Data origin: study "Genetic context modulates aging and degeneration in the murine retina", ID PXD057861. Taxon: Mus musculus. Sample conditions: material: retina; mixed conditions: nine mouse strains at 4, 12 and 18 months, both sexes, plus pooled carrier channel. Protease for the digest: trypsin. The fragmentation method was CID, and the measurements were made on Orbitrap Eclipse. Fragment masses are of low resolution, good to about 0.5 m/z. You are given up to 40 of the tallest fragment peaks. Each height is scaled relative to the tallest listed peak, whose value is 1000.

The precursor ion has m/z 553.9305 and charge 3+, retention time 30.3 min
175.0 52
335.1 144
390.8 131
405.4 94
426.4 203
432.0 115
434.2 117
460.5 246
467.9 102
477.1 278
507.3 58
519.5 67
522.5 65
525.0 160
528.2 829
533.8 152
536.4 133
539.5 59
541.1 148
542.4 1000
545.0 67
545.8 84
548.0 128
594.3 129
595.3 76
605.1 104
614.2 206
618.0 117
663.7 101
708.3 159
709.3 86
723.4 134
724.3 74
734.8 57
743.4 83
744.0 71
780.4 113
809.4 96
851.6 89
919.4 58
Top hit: [TMTpro]-TTSEGATNC[Carbamidomethyl]VC[Carbamidomethyl]R, very strong, 99%
Molecular formula: C58[13C]7H111N19[15N]2O25S2; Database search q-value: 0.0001; From protein: Ephrin type-B receptor 2 (Ephb2, P54763); Taxon: Mus musculus; Precursor neutral mass: 1658.770 Da
Ion assignments: 477.1 (b7++), 614.2 (b9++), 426.4 (b6++), 708.3 (y5), 533.8 (y9++ or b8++), 335.1 (y2), 723.4 (b4), 390.8 (b5++), 594.3 (y4), 548.0 (prec-H2O+++), 434.2 (y3), 780.4 (b5), 467.9 (b7-H2O++), 663.7 (b10++), 809.4 (y6), 405.4 (y6++), 851.6 (b6), 709.3 (y5 M+1), 743.4 (b11++), 724.3 (b4 M+1), 919.4 (y8-H2O), 507.3 (b2), 175.0 (y1)